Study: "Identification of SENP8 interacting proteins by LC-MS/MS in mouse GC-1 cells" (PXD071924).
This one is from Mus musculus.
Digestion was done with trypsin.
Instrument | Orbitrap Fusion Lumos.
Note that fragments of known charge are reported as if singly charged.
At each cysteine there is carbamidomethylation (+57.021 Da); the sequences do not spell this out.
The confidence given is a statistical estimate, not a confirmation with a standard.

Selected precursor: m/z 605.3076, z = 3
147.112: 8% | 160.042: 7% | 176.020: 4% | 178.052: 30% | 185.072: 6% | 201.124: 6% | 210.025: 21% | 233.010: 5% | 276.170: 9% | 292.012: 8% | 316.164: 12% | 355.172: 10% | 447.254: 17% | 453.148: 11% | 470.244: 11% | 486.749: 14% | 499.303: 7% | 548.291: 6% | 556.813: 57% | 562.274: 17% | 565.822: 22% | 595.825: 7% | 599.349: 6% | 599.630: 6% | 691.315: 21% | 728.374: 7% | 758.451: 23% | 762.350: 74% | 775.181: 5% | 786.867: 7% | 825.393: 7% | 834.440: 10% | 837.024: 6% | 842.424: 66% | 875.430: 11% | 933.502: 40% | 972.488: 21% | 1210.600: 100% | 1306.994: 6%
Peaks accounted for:
  562.274 y4
  691.315 y5 +E
  762.350 y6 +A
  875.430 y7 +L
  972.488 y8 +P
  486.749 y8^2+
  786.867 y13^2+
  599.349 b5
  728.374 b6 +E
  842.424 b7 +N
  470.244 b8^2+ +P
  825.393 b7-NH3
  599.630 p-NH3^3+
Peptide matches: {"KILEDENPLAEYHSR": "99%"}
Modified residues: none | Formula: C79H124N22O27 | Theoretical neutral mass: 1812.9006 Da | Bonds covered: 8 of 14 | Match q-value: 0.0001 | Order not fixed by the main ion series: K1-I2, L3-D5, Y12-R15